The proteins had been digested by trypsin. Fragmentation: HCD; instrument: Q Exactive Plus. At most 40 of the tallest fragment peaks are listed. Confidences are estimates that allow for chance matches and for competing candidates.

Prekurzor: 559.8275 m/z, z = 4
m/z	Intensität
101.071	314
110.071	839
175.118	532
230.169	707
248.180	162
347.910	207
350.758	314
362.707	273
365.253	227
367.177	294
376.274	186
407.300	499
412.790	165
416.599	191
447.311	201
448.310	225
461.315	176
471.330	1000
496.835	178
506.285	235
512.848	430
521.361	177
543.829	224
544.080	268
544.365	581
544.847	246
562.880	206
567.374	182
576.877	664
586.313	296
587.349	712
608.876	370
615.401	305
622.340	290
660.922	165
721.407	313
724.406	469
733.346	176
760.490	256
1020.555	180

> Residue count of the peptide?
A total of 15 residues.

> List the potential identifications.
(+229.16)-K(+229.16)LLQM(+15.99)QPAQHGEIIR (confident)

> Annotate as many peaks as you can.
Imm-Q = 101.07, Imm-H = 110.07, y1 = 175.12, cleaved tag = 230.17, b2^2+ = 350.76, y6^2+ = 362.71, b3^2+ = 407.30, b4^2+ = 471.33, precursor-CH4SO^4+ = 543.83, precursor-CH4SO^4+ iso1 = 544.08, b5^2+ = 544.85, y5 = 587.35, b6^2+ = 608.88, y6 = 724.41, y9 = 1020.56

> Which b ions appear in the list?
b2, b3, b4, b5 and b6.

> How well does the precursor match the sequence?
Calc. m/z 559.8305, error -5.3 ppm.

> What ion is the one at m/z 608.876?
The ion at m/z 608.876 is b6^2+, corresponding to the first 6 residues (KLLQMQ), charge 2+.

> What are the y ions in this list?
y1, y5, y6 and y9.